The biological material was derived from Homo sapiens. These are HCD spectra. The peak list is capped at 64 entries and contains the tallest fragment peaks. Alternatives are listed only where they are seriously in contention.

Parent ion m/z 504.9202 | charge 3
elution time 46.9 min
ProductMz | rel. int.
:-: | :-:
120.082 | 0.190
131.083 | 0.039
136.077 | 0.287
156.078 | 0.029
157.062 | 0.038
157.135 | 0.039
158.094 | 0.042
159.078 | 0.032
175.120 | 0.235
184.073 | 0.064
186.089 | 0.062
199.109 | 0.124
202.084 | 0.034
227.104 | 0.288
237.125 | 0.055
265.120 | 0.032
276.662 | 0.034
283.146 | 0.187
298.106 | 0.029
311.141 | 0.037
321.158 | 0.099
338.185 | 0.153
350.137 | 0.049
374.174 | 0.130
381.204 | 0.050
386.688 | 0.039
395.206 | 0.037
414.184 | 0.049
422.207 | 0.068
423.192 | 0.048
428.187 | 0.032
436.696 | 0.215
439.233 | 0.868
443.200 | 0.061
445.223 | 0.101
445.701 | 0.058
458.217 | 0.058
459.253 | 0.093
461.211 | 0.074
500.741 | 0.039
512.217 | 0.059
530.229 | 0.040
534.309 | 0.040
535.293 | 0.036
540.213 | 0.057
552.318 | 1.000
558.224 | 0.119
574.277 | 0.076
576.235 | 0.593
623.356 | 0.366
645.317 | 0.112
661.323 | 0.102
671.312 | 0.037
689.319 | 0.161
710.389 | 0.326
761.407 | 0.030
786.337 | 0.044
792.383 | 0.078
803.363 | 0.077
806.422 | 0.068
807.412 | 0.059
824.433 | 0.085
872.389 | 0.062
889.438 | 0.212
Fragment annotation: y1+ +R = 175.120 | y2+ +Y = 338.185 | y3+ +T = 439.233 | y4+ +I = 552.318 | y4++ = 276.662 | y5+ +A = 623.356 | y6+ +S = 710.389 | y7+ +N = 824.433 | b2+ +PE = 227.104 | b3+ +F = 374.174 | b4+ +S = 461.211 | b5+ +D = 576.235 | b6+ +L = 689.319 | b7+ +N = 803.363 | y1-NH3+ = 158.094 | y2-NH3+ = 321.158 | y3-NH3+ = 422.207 | y4-H2O+ = 534.309 | y4-NH3+ = 535.293 | y7-H2O+ = 806.422 | y7-NH3+ = 807.412 | b4-H2O+ = 443.200 | b5-H2O+ = 558.224 | b6-H2O+ = 671.312 | b7-NH3+ = 786.337 | b8-H2O+ = 872.389 | a2+ = 199.109 | a6+ = 661.323 | int(SA-CO) = 131.083 | int(SA) = 159.078 | int(NS-H2O) = 184.073 | int(NS) = 202.084 | int(TY-CO) = 237.125 | int(TY) = 265.120 | int(FSD) = 350.137 | F immonium = 120.082 | Y immonium = 136.077
Leading candidate: PEFSDLNSAITYR (confidence 0.99)
Modifications: none
Chemical formula: C67H101N17O23
Monoisotopic mass: 1511.7256 Da
Explained intensity: 76%
Bonds covered: 11 of 12
Taxon: Homo sapiens
Observed mass: 1511.739 Da
Order taken from the database: P1-E2
Further peaks fit a co-eluting peptide: YFANEPFADFHR/3 at m/z 505.24, with b2+ = 311.141 | y3+ = 459.253 | y4+ = 574.277 | y5+ = 645.317 | y6+ = 792.383 | y7+ = 889.438